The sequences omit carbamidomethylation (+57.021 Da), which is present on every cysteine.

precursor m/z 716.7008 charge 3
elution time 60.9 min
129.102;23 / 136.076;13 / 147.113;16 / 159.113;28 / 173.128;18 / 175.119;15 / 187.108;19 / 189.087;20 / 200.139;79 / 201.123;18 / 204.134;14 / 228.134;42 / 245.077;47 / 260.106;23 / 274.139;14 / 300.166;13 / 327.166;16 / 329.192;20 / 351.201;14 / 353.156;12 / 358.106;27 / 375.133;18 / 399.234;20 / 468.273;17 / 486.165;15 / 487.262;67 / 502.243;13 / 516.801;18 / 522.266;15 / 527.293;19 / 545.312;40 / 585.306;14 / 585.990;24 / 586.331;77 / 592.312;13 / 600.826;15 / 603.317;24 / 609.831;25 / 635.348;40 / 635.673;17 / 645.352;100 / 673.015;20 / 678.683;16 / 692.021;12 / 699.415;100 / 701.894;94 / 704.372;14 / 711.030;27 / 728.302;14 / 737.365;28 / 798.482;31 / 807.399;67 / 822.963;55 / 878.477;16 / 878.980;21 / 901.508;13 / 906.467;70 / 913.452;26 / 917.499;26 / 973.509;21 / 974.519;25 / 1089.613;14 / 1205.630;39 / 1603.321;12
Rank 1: EDMQK(gg)LAEGPHVIVGTPGR
Probability correct: 0.99
Modified residues: a diglycine remnant of ubiquitin on K5
Monoisotopic mass: 2147.0793 Da
Explained intensity: 52%
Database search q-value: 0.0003
From protein: ATP-dependent RNA helicase eIF4A (A0A0F7SUW9)
Organism: Phaffia rhodozyma
Measured neutral mass: 2147.081 Da
Order not fixed by the main ion series: E1-D2, M3-Q4, G15-T16, P17-G18
Identified fragments: 175.119 (y1), 245.077 (b2), 260.106 (MQ internal), 329.192 (y3), 358.106 (b3-H2O), 375.133 (DMQ internal), 468.273 (y9²⁺), 486.165 (b4-H2O), 487.262 (y5), 502.243 (MQK(gg) internal), 516.801 (y10²⁺), 545.312 (y11²⁺), 586.331 (y6), 600.826 (y12-H2O²⁺), 609.831 (y12²⁺), 635.348 (y17³⁺), 645.352 (y13²⁺), 699.415 (y7), 701.894 (y14²⁺), 711.030 (p-NH3³⁺), 728.302 (b5-H2O), 798.482 (y8), 822.963 (y15²⁺), 878.477 (y16-NH3²⁺), 878.980 (y16-NH3²⁺ iso1), 1089.613 (y11)

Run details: The specimen is from Phaffia rhodozyma. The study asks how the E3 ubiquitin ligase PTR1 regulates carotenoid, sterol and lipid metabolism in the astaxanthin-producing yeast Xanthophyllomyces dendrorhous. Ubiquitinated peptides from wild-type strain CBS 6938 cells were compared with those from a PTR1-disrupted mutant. The sample: strain: CBS 6938; material: cells; time: 12 h culture; extract: K-ε-GG ubiquitin remnant peptide enrichment. Protease: trypsin. Data were collected with HCD fragmentation on Q Exactive HF-X.